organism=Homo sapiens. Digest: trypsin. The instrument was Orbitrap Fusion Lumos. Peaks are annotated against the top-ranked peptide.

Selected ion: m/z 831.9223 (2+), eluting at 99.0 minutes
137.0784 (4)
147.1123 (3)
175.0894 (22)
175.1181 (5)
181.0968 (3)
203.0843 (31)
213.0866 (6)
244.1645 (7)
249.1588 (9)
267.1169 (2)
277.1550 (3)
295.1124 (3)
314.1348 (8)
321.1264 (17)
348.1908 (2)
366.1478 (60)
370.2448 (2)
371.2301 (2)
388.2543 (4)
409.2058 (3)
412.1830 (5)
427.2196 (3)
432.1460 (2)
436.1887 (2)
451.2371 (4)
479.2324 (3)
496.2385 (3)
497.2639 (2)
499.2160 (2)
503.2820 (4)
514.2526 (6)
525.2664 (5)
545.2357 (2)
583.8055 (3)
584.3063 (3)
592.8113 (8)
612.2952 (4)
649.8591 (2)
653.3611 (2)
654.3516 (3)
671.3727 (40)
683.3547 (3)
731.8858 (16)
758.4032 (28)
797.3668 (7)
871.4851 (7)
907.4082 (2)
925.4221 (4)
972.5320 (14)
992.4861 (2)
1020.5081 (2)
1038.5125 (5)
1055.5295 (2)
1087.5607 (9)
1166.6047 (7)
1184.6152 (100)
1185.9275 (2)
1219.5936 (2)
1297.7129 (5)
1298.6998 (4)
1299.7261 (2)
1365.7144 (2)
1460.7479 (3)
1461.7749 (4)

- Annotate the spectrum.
  1184.6152,y11+
366.1478,b3+
671.3727,y6+
203.0843,b2+
758.4032,y7+
175.0894,a2+
972.5320,y9+
1087.5607,y10+
249.1588,int YL-CO
592.8113,y11++
314.1348,int PDT
871.4851,y8+
1166.6047,y11-H2O+
514.2526,int PDTLS
213.0866,int PD
412.1830,int PADQ
525.2664,int PADQL
1297.7129,y12+
451.2371,a4+
388.2543,y3+
503.2820,y4+
427.2196,int LPDT
584.3063,y11-H2O++ 13C
277.1550,int YL
479.2324,b4+
583.8055,y11-H2O++
654.3516,y6-NH3+
295.1124,int MY
147.1123,y1+
1460.7479,y13+
992.4861,b9+
267.1169,int MY-CO
653.3611,y6-H2O+
371.2301,y3-NH3+
370.2448,y3-H2O+

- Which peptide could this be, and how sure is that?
  AMYLPDTLSPADQLK, probability 99%

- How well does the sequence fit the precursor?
  The expected m/z is 831.9240, making the error -2.1 ppm.

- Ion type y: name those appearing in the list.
  y1, y3, y4, y6, y7, y8, y9, y10, y11, y12 and y13.

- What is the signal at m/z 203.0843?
  The ion b2+ accounts for m/z 203.0843: the first 2 residues (AM), charge 1+.

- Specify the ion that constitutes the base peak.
  The m/z 1184.6152 peak is y11+, meaning the last 11 residues (PDTLSPADQLK), charge 1+.